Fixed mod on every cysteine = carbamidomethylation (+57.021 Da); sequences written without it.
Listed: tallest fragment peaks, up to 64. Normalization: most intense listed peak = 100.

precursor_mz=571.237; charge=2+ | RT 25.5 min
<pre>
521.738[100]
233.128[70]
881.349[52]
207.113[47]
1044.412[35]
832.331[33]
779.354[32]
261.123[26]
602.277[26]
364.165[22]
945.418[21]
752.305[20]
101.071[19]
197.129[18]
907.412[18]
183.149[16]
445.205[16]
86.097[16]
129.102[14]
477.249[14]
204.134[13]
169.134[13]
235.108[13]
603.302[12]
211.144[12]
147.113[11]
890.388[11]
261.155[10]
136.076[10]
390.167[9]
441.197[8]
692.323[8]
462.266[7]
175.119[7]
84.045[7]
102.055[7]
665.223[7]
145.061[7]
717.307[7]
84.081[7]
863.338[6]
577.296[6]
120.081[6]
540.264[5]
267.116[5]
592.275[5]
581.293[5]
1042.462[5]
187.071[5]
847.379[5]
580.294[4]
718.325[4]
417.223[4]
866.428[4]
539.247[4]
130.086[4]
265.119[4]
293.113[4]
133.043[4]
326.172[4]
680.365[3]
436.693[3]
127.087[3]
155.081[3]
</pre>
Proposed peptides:
1. PYECDICGK [strong, 85%]
Modifications: only the fixed ones | Theoretical neutral mass: 1140.4580 Da | Intensity explained: 40% | Backbone bonds with an ion: 8 of 8
Interpreted peaks:
  84.045 imm(E-18)
  84.081 imm(K-17)
  86.097 imm(L/I)
  102.055 imm(E)
  129.102 y1-18
  130.086 y1-17
  133.043 imm(C(cam))
  136.076 imm(Y)
  147.113 y1
  204.134 y2
  233.128 a2
  261.123 b2
  364.165 y3
  390.167 b3
  477.249 y4
  592.275 y5
  665.223 b5
  752.305 y6
  863.338 y7-18
  881.349 y7
  1044.412 y8

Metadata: The sample is from Homo sapiens. The digestion used trypsin. Fragmentation was carried out by HCD.